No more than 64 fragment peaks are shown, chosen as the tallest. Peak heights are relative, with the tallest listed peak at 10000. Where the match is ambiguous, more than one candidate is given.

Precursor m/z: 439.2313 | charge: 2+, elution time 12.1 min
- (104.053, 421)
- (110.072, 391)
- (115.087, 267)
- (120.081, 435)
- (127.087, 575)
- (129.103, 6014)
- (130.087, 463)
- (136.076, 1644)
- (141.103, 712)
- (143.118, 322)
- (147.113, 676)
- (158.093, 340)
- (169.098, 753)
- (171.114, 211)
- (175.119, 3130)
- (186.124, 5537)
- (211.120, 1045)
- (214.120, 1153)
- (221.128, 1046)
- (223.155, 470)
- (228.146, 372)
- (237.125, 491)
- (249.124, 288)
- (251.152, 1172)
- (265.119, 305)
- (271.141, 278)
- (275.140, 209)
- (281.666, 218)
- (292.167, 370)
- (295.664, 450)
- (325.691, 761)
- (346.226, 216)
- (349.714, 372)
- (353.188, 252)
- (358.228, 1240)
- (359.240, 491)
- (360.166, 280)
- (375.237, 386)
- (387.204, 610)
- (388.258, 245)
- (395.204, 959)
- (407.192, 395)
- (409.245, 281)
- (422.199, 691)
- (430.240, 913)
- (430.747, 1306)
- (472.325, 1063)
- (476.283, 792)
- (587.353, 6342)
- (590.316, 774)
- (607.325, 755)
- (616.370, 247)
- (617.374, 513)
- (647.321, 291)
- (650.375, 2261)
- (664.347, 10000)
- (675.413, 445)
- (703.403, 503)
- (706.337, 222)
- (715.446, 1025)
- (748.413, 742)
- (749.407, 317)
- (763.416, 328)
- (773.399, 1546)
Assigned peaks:
imm(M)	104.053
y1-NH3	158.093
y1	175.119
a2	186.124
b2	214.120
b3	271.141
y3	375.237
y4	476.283
y5	607.325
y6-NH3	647.321
y6	664.347
y7	763.416
Call: NVGMTTVR (prob. 0.99)
Mods: none
Chemical formula: C35H64N12O12S
Theoretical neutral mass: 876.4487 Da
Bonds covered: 6 of 7
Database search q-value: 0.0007
Source protein: Glyceraldehyde 3-phosphate phosphatase (MMP0939, Q6LYP9)
Species: Methanococcus maripaludis

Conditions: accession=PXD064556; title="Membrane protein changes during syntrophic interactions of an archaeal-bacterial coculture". The study covers Nitratidesulfovibrio vulgaris str. Hildenborough and Methanococcus maripaludis S2. Sample details: treatment: monoculture; material: whole cells; medium: CCMA medium, anaerobic, 37 °C; time: stationary phase. Protease: trypsin. These are HCD spectra acquired on Orbitrap Exploris 480.